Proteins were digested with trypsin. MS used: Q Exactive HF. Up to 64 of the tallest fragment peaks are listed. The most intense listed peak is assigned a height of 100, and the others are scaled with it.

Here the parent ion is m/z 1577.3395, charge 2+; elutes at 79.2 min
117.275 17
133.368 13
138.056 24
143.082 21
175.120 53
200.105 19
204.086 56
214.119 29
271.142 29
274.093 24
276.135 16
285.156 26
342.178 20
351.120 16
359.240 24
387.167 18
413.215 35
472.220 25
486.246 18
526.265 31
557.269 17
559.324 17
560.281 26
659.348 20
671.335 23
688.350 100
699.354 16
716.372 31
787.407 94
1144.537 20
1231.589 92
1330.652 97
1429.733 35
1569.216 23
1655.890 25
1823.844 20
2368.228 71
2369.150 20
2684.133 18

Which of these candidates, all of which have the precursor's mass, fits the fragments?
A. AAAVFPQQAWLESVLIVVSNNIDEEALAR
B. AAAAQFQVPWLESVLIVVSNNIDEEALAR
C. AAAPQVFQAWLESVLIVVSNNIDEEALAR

B
Matched b and y fragment ions: 11 for A, 15 for B and 11 for C.

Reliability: 99%
Labelled peaks:
175.120	y1
359.240	y3
559.324	y5
1144.537	y10
1231.589	y11
1330.652	y12
1429.733	y13
1655.890	y15
143.082	b2
214.119	b3
285.156	b4
413.215	b5
560.281	b6
688.350	b7
787.407	b8
671.335	y6-NH3
200.105	internal-AQ
271.142	internal-AAQ
276.135	internal-QF
342.178	internal-NNI
526.265	internal-PWLE